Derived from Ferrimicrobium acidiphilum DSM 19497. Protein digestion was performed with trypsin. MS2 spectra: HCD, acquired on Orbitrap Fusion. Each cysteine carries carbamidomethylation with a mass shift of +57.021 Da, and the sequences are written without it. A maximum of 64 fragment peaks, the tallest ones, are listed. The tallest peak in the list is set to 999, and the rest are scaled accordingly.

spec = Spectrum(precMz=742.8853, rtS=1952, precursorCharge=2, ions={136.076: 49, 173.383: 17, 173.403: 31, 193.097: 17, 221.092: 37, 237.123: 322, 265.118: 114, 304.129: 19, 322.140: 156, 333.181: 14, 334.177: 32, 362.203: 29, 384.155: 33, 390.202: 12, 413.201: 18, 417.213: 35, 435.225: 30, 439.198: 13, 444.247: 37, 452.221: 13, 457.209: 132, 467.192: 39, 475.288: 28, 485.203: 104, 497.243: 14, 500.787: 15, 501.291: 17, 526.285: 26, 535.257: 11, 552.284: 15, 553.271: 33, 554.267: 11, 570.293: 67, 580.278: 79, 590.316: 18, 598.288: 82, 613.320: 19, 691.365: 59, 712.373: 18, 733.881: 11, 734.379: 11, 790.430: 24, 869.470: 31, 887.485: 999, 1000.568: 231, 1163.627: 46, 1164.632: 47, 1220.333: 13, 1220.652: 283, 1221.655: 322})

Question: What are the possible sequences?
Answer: TYGYLPVTDLSQK
Estimated confidence: almost certain

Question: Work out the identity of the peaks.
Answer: y8 887.485, y11 M+1 1221.655, a2 237.123, y11 1220.652, y9 1000.568, b3 322.140, a4 457.209, b2 265.118, b4 485.203, b5 598.288, b5-H2O 580.278, a5 570.293, y6 691.365, immonium Y 136.076, y10 M+1 1164.632, y10 1163.627, b4-H2O 467.192, YG internal 221.092, y8²⁺ 444.247, YGY internal 384.155, GYL internal 334.177, y8-H2O 869.470, y3 362.203, y4 475.288, PVTDL internal 526.285, y7 790.430, PVTDLS internal 613.320, b3-H2O 304.129, PVTD internal 413.201, y5 590.316, YG-CO internal 193.097, y9²⁺ M+1 501.291, y9²⁺ 500.787, YGYL internal 497.243, parent-NH3²⁺ 734.379, parent-H2O²⁺ 733.881

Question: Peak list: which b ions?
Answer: b2, b3, b4 and b5.

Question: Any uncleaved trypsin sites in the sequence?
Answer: Zero missed sites.

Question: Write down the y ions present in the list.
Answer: y3, y4, y5, y6, y7, y8, y9, y10 and y11.